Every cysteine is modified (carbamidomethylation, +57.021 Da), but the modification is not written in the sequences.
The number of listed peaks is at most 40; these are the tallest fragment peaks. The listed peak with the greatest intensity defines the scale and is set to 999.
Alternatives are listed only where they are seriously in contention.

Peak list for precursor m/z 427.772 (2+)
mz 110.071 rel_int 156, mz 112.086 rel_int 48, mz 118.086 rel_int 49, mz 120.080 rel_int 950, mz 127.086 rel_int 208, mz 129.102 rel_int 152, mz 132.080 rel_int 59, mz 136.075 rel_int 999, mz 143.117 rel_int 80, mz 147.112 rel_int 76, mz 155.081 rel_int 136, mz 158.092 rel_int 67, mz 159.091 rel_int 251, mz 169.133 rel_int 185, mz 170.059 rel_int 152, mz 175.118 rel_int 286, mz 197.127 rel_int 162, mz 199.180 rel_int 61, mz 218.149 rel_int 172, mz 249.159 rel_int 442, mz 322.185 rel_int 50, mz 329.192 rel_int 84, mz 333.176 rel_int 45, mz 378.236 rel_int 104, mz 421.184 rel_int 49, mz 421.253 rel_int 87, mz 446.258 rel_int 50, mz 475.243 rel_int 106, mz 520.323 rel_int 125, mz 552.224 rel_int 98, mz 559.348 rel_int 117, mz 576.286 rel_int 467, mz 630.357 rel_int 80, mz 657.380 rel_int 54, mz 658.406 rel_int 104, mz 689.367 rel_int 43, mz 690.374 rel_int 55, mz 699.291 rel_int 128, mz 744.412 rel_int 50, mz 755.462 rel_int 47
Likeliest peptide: VPVILDAK
Reliability: confident, 98%
Other contenders: none close
Molecular formula: C40H71N9O11
Explained intensity: 17%
Backbone bonds with an ion: 6 of 7
Measured neutral mass: 853.529 Da
Order taken from the database: V3-I4
Annotated peaks: {"129.102": "y1-H2O", "147.112": "y1", "169.133": "a2", "197.127": "b2", "218.149": "y2", "333.176": "y3", "378.236": "y7^2", "446.258": "y4", "658.406": "y6", "755.462": "y7"}
Looks chimeric with: FGTDDSHVVFR (3+), giving y1 175.118, y2 322.185, y3 421.253, y4 520.323, y5 657.380, y6 744.412

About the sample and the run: The sample: organism: human gut metagenome; material: feces (ex vivo cultured gut microbiota). Digestion of the proteins employed trypsin. The spectra come from Orbitrap Exploris 480, and fragmentation was by HCD.